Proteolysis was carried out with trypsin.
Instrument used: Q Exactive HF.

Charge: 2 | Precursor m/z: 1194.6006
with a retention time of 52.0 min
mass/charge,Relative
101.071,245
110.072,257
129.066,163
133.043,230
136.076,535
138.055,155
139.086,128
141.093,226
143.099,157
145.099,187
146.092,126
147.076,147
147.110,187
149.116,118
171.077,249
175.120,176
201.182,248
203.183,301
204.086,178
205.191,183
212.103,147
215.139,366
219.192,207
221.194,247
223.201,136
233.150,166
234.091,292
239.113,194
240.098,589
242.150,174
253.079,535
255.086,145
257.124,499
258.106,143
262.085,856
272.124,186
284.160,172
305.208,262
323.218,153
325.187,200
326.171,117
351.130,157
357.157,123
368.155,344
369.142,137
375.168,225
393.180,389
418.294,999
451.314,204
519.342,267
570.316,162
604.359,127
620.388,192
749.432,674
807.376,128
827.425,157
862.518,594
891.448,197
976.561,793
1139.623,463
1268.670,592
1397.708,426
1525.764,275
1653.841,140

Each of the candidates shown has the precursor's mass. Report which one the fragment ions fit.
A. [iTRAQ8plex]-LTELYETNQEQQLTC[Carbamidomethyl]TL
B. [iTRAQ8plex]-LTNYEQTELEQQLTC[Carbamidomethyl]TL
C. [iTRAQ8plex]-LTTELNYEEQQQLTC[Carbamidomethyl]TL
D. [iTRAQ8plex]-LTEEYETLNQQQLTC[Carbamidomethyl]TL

Answer: C ([iTRAQ8plex]-LTTELNYEEQQQLTC[Carbamidomethyl]TL).

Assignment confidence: 0.99
Fragment annotation: 233.150 = y(2), 393.180 = y(3), 418.294 = b(1), 519.342 = b(2), 620.388 = b(3), 749.432 = b(4), 862.518 = b(5), 976.561 = b(6), 1139.623 = b(7), 1268.670 = b(8), 1397.708 = b(9), 1525.764 = b(10), 1653.841 = b(11), 215.139 = y(2)-H2O, 375.168 = y(3)-H2O, 101.071 = imm(Q), 133.043 = imm(C(cam)), 136.076 = imm(Y)